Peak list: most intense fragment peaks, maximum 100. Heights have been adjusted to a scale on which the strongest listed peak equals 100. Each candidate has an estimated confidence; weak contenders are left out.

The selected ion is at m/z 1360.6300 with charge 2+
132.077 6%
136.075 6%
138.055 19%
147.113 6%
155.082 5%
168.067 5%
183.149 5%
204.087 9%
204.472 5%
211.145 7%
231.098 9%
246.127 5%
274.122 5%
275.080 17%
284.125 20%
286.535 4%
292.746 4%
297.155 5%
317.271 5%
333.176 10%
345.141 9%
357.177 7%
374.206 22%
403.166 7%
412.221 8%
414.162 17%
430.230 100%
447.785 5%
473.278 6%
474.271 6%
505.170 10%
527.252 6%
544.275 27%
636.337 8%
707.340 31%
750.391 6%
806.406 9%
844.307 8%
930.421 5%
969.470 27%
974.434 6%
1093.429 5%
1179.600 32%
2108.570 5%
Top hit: TENC(+57.02)IENLEYFQPIYVYNPGEK [99%]
Monoisotopic mass: 2719.2476 Da
Error: -0.8 ppm
Bond coverage: 12 of 21
Protein's organism: Homo sapiens
Residues whose order the peaks leave open: T1-E2, I5-L8, E9-Q12, P13-I14, G20-E21
Interpreted peaks: 136.075 is imm. Y, 147.113 is y1, 155.082 is int. PG, 183.149 is int. PI-CO, 211.145 is int. PI, 231.098 is b2, 246.127 is int. C(+57.02)I-CO, 274.122 is int. C(+57.02)I, 275.080 is int. NC(+57.02), 284.125 is int. PGE, 333.176 is y3, 345.141 is b3, 357.177 is int. IEN, 374.206 is int. PIY, 403.166 is int. C(+57.02)IE, 412.221 is y4-H2O, 430.230 is y4, 473.278 is int. PIYV, 505.170 is b4, 527.252 is y5-NH3, 544.275 is y5, 636.337 is int. PIYVY, 707.340 is y6, 806.406 is y7, 844.307 is b7-NH3, 969.470 is y8, 974.434 is b8, 1179.600 is y10

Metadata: Sampled organism(s): Homo sapiens. The sample: material: ejaculated spermatozoa. The proteins were cleaved with trypsin. Fragmentation: HCD.